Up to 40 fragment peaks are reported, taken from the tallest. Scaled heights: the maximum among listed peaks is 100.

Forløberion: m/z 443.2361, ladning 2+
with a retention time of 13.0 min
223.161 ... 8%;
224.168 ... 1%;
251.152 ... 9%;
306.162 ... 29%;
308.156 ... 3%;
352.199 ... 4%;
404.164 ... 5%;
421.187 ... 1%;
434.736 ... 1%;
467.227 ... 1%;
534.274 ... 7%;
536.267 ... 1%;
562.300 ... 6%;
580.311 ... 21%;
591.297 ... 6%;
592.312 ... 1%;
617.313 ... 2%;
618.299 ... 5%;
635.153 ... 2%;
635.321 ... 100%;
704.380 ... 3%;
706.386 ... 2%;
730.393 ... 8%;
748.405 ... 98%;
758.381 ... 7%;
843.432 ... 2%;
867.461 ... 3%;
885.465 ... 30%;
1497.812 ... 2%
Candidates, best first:
1) HLTLDMR (very strong)
Elemental formula: C37H64N12O11S
Precursor mass error: +4.3 ppm
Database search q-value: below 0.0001
Protein: Large ribosomal subunit protein uL6 alpha-beta domain-containing protein (L914_13817, W2KPB4)
Protein positions: 41-47
Protein's organism: Phytophthora nicotianae
Order taken from the database: M6-R7
Fragment annotation: 635.32 -> y_5, 748.41 -> y_6, 885.47 -> prec, 306.16 -> y_2, 580.31 -> b_5, 251.15 -> b_2, 730.39 -> y_6-H2O, 534.27 -> y_4, 562.30 -> b_5-H2O, 404.16 -> y_3-NH3, 618.30 -> y_5-NH3, 352.20 -> b_3, 617.31 -> y_5-H2O, 421.19 -> y_3

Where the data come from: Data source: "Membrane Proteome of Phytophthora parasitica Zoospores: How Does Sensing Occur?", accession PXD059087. Taxon: Phytophthora nicotianae. Experimental condition: material: zoospore flagella membrane fraction; time: zoospore stage; medium: V8 liquid medium, then 2% water agar for 7 days, zoospores released in water; extract: membrane-enriched (Mem-PER), SDS-PAGE gel band in-gel tryptic digest. Digestion enzyme: trypsin. Acquired on timsTOF Pro.